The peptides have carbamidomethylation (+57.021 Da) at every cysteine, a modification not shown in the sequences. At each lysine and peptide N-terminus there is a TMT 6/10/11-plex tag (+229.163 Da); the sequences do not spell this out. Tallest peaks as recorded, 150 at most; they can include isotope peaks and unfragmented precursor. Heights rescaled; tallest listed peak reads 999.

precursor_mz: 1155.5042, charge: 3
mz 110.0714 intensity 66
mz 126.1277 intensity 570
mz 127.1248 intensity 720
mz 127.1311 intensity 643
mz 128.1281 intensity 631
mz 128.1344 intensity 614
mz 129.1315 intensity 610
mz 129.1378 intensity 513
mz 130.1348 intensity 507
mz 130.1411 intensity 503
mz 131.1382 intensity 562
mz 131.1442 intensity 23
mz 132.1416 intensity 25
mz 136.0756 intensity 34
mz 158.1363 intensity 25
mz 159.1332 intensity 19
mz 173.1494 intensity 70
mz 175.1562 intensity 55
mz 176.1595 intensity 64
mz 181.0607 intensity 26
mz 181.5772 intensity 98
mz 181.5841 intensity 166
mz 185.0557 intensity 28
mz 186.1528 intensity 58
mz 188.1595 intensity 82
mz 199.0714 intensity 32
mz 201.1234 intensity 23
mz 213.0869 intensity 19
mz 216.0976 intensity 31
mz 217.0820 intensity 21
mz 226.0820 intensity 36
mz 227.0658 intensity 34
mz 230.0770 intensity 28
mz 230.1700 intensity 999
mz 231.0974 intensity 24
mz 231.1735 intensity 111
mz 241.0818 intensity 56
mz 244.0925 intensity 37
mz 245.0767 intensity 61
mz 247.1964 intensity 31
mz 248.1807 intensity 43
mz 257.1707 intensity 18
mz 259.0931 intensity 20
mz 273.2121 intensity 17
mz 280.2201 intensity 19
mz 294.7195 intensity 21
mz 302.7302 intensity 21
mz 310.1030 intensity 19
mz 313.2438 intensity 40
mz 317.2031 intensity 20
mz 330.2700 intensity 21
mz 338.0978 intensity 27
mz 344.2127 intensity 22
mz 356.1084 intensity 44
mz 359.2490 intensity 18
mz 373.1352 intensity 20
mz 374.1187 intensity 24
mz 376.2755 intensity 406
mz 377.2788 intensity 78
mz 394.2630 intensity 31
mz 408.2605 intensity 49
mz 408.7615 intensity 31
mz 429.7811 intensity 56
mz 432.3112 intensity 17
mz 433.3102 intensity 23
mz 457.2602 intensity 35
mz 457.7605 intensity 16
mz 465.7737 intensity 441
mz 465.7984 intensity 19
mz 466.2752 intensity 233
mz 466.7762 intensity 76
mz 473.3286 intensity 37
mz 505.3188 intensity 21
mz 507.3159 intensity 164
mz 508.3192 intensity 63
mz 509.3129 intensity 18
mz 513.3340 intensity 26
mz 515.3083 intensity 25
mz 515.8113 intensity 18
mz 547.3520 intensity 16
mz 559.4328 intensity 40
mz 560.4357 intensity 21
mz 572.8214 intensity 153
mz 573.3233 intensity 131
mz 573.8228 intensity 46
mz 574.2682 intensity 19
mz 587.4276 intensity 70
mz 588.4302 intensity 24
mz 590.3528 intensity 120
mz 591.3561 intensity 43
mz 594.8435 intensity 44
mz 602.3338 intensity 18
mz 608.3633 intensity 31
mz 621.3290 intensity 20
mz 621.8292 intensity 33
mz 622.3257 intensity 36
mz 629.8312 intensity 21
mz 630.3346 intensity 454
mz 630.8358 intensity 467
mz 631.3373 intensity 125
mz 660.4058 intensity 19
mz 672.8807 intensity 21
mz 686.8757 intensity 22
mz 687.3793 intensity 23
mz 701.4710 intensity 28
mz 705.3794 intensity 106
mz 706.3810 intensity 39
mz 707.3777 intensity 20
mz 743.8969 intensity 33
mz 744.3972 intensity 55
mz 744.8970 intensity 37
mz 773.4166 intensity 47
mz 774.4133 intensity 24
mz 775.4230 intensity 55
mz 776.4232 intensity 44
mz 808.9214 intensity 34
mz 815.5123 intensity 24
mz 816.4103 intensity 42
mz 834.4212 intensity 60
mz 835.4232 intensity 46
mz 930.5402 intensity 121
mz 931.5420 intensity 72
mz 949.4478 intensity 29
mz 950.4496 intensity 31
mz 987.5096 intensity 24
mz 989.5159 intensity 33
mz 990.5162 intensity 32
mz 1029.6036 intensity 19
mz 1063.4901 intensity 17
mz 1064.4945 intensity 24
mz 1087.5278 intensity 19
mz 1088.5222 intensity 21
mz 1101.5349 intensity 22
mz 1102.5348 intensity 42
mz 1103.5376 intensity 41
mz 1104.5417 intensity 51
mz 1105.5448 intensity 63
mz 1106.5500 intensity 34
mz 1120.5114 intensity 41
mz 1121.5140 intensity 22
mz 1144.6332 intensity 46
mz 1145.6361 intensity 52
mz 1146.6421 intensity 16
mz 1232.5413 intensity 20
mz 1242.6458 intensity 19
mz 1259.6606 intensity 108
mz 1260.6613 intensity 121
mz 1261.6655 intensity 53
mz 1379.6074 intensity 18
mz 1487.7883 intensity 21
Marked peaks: 126.1277 (tag reporter), 127.1248 (tag reporter), 127.1311 (tag reporter), 128.1281 (tag reporter), 128.1344 (tag reporter), 129.1315 (tag reporter), 129.1378 (tag reporter), 130.1348 (tag reporter), 130.1411 (tag reporter), 131.1382 (tag reporter), 131.1442 (tag reporter), 132.1416 (tag reporter isotope), 230.1700 (tag ion), 231.1735 (tag ion isotope), 356.1084 (internal EED-18), 359.2490 (y1-17), 373.1352 (internal NEE), 374.1187 (internal EED), 376.2755 (y1), 377.2788 (y1 isotope), 408.2605 (b3(2+)), 408.7615 (b3(2+) isotope), 457.2602 (b4-17(2+)), 457.7605 (b4-17(2+) isotope), 465.7737 (b4(2+)), 466.2752 (b4(2+) isotope), 466.7762 (b4(2+) 2nd isotope), 507.3159 (y2), 508.3192 (y2 isotope), 515.3083 (b5(2+)), 515.8113 (b5(2+) isotope), 559.4328 (a1), 560.4357 (a1 isotope), 572.8214 (b6(2+)), 573.3233 (b6(2+) isotope), 573.8228 (b6(2+) 2nd isotope), 587.4276 (b1), 588.4302 (b1 isotope), 590.3528 (y3-98), 591.3561 (y3-98 isotope), 621.3290 (b7-18(2+)), 630.3346 (b7(2+)), 630.8358 (b7(2+) isotope), 631.3373 (b7(2+) 2nd isotope), 686.8757 (b8(2+)), 687.3793 (b8(2+) isotope), 701.4710 (b2), 705.3794 (y4-98), 706.3810 (y4-98 isotope), 707.3777 (y4-98 2nd isotope), 743.8969 (b9(2+)), 744.3972 (b9(2+) isotope), 744.8970 (b9(2+) 2nd isotope), 815.5123 (b3), 834.4212 (y5-98), 835.4232 (y5-98 isotope), 930.5402 (b4), 931.5420 (b4 isotope), 949.4478 (y6-98), 950.4496 (y6-98 isotope), 1029.6036 (b5), 1063.4901 (y7-98), 1120.5114 (y8-98), 1121.5140 (y8-98 isotope), 1144.6332 (b6), 1145.6361 (b6 isotope), 1146.6421 (b6 2nd isotope), 1242.6458 (b7-17), 1259.6606 (b7), 1260.6613 (b7 isotope), 1261.6655 (b7 2nd isotope)
Assignment: KNNDVDDINEEEDEEGNDEDT(ph)MK
Reliability: 99%
Modified residues: phosphorylation on T21 | Formula: C128[13C]12H222N32[15N]3O62PS | Calculated mass: 3463.5066 Da | Mass error: -4.6 ppm | Matched intensity: 81% | Cleavages seen: 11 of 22 | Species: Plasmodium falciparum | Order not fixed by the main ion series: E10-T21

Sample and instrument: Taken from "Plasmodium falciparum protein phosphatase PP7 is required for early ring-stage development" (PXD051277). Derived from Plasmodium falciparum 3D7. Sample conditions: strain: 3D7 DiCre PP7-HA:loxP; material: schizonts (saponin-lysed parasite pellet); medium: RPMI 1640 with Albumax II in human erythrocytes; extract: SMOAC phosphopeptide enrichment, basic reversed-phase fractionation; tmt channels: vehicle (DMSO) vs rapamycin-induced PP7 disruption, 5 each; fraction: fraction 4. The sample was digested using trypsin. The fragmentation method was HCD, and the measurements were made on Orbitrap Eclipse.